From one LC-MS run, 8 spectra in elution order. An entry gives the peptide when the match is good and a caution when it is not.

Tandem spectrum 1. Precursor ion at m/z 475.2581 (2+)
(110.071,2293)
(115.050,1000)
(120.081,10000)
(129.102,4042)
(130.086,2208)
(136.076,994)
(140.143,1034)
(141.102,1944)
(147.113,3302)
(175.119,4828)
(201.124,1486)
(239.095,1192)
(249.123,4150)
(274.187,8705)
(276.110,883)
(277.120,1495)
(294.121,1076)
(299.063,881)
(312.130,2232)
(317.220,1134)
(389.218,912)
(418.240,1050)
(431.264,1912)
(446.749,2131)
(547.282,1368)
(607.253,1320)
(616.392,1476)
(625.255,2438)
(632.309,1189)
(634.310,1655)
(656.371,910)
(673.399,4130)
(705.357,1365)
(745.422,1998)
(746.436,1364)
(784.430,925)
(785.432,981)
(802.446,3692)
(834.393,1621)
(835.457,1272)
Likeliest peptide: FEK[+114.0429]NGIK
Reliability: fairly high, 95%
PTMs: a diglycine remnant of ubiquitin on K3
Bonds covered: 5 of 6
What each peak is: F immonium = 120.08, y1-H2O+ = 129.10, y1-NH3+ = 130.09, y1+ = 147.11, a2+ = 249.12, b2+ = 277.12, y3+ = 317.22, y4+ = 431.26, y5-NH3+ = 656.37, y5+ = 673.40, y6-H2O+ = 784.43, y6+ = 802.45

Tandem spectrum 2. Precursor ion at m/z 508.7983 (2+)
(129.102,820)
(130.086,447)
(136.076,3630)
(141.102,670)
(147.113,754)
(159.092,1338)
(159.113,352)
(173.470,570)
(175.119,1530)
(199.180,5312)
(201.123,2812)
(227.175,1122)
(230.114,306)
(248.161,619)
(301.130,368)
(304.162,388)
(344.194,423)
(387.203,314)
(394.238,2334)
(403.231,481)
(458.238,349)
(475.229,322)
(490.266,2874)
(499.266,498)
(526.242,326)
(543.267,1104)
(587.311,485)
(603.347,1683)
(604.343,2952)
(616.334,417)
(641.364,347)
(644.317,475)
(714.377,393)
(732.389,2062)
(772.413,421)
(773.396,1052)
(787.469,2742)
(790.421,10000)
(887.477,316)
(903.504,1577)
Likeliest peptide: IIWNK[+114.0429]TK
Reliability: fairly high, 95%
PTMs: a diglycine remnant of ubiquitin on K5
Bonds covered: 5 of 6
What each peak is: y1-H2O+ = 129.10, y1-NH3+ = 130.09, y1+ = 147.11, W immonium = 159.09, a2+ = 199.18, b2+ = 227.18, y2+ = 248.16, int. WN = 301.13, int. K[+114.0429]T = 344.19, y5-NH3++ = 387.20, int. NK[+114.0429]T = 458.24, int. WNK[+114.0429] = 543.27, y4-NH3+ = 587.31, y4+ = 604.34, int. WNK[+114.0429]T = 644.32, y5-H2O+ = 772.41, y5-NH3+ = 773.40, y5+ = 790.42, y6+ = 903.50

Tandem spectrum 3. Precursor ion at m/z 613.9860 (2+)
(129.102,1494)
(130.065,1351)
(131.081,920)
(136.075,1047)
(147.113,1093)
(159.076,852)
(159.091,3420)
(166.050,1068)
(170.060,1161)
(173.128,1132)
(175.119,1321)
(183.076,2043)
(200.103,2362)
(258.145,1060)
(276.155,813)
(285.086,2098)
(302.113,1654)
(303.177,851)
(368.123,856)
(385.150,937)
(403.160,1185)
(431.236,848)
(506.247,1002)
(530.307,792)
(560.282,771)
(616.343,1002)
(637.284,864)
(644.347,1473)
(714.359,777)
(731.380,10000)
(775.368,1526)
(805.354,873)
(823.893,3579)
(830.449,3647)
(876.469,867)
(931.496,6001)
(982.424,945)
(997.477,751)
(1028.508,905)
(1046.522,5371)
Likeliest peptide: no peptide assigned

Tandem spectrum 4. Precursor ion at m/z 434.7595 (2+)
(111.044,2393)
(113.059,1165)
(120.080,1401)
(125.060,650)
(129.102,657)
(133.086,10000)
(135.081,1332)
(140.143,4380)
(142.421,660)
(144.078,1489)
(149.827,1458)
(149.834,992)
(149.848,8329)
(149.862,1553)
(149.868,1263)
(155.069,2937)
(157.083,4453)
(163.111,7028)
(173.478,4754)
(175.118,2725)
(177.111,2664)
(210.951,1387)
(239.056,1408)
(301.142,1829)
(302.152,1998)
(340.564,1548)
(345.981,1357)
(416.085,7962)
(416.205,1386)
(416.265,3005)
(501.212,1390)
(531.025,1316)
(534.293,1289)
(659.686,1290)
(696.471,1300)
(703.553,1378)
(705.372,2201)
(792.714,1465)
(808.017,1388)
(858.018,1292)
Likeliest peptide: no peptide assigned

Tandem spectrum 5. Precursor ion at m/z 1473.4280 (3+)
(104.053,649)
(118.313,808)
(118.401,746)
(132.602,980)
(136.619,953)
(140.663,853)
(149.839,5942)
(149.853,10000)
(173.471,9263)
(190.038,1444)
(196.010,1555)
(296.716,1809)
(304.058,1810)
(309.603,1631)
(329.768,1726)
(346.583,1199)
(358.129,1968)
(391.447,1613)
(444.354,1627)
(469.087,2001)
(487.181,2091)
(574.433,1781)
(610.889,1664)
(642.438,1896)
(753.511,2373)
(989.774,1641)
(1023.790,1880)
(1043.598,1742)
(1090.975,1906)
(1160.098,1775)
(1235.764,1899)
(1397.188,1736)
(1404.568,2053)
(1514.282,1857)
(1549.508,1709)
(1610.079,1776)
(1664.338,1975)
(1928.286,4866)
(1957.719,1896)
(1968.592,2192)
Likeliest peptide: no peptide assigned

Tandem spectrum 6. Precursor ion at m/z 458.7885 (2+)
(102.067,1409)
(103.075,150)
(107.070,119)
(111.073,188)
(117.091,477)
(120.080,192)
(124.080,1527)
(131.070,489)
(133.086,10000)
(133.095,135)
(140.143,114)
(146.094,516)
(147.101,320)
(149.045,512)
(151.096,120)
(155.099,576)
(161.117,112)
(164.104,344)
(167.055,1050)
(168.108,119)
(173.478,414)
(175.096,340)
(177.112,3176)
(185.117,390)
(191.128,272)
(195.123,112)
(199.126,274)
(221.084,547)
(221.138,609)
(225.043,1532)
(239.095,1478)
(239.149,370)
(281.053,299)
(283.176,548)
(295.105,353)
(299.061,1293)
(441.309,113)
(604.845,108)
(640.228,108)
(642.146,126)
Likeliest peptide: not identified

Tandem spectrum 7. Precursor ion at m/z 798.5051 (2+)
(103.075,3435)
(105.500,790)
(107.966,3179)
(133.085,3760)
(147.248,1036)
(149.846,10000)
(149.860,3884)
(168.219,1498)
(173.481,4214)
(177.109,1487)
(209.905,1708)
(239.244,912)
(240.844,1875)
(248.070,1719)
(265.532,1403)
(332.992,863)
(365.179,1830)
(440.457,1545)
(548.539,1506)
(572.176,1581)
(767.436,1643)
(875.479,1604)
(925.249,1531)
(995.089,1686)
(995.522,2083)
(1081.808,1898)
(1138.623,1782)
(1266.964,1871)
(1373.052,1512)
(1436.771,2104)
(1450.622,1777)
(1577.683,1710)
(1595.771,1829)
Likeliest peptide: no peptide assigned

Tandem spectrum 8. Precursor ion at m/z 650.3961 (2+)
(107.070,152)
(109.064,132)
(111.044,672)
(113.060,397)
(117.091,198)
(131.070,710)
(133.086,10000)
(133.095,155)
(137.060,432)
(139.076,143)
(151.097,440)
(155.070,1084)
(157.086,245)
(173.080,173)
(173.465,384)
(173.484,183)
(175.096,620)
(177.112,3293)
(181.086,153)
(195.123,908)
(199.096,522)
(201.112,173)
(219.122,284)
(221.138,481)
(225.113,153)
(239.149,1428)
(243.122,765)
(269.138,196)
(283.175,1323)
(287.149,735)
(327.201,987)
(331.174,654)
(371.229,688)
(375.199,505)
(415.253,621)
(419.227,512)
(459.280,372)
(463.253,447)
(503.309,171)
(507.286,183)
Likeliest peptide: no confident match

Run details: Sample from Mus musculus. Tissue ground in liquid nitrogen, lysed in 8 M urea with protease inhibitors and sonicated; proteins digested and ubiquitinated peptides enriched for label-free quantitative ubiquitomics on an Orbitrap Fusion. The sample was digested using trypsin. MS/MS on Orbitrap Fusion, fragmentation by HCD.